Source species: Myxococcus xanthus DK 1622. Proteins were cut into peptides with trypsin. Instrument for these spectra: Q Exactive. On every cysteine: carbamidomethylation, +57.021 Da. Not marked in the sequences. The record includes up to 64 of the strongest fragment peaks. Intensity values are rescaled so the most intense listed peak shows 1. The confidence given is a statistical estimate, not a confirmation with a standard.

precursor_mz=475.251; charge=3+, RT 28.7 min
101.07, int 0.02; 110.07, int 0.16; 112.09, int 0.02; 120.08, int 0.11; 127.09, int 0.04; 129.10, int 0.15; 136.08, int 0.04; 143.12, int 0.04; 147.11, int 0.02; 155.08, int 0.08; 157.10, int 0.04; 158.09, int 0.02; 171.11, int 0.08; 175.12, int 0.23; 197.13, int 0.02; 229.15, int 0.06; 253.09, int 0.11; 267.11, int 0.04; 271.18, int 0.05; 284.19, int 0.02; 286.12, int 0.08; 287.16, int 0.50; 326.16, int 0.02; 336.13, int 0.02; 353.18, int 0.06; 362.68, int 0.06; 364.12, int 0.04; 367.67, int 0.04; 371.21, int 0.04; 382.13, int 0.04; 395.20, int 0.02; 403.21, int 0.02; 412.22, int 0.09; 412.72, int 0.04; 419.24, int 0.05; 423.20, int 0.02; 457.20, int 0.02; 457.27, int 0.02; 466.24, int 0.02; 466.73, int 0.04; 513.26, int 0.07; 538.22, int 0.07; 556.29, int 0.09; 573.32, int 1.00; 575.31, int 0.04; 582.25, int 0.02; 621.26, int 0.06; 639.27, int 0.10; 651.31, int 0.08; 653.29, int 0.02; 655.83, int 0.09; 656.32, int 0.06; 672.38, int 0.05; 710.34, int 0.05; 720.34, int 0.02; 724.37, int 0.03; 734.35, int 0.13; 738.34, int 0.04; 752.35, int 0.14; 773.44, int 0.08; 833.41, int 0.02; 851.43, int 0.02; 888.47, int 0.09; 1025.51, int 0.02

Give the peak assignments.
175.12 [y1+ +R] | 419.24 [y3+ +MI] | 573.32 [y5+ +PG] | 287.16 [y5++] | 672.38 [y6+ +V] | 773.44 [y7+ +T] | 888.47 [y8+ +D] | 1025.51 [y9+ +H] | 513.26 [y9++] | 655.83 [y12++ +GVE] | 171.11 [b2+ +IG] | 651.31 [b6+] | 326.16 [b6++] | 752.35 [b7+ +T] | 851.43 [b8+ +V] | 158.09 [y1-NH3+] | 271.18 [y2-NH3+] | 556.29 [y5-NH3+] | 734.35 [b7-H2O+] | 367.67 [b7-H2O++] | 833.41 [b8-H2O+] | 143.12 [a2+] | 724.37 [a7+] | 127.09 [PG-CO internal] | 129.10 [GV-CO internal] | 155.08 [PG internal] | 157.10 [GV internal] | 197.13 [VP internal] | 253.09 [HD internal] | 267.11 [EH internal] | 286.12 [PGM internal] | 364.12 [EHD-H2O internal] | 382.13 [EHD internal] | 423.20 [GVEH internal] | 110.07 [immonium H] | 112.09 [immonium R-NH3]

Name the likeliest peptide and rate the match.
1) IGVEHDTVPGMIR (prob. 0.99)

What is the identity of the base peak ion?
The peak at m/z 573.32 is y5+: the last 5 residues (PGMIR), charge 1+.

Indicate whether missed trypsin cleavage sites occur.
None.

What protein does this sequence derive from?
DUF5723 domain-containing protein (MXAN_6774, Q1CXI2), residues 359 to 371.

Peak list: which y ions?
y1, y3, y5, y6, y7, y8, y9 and y12.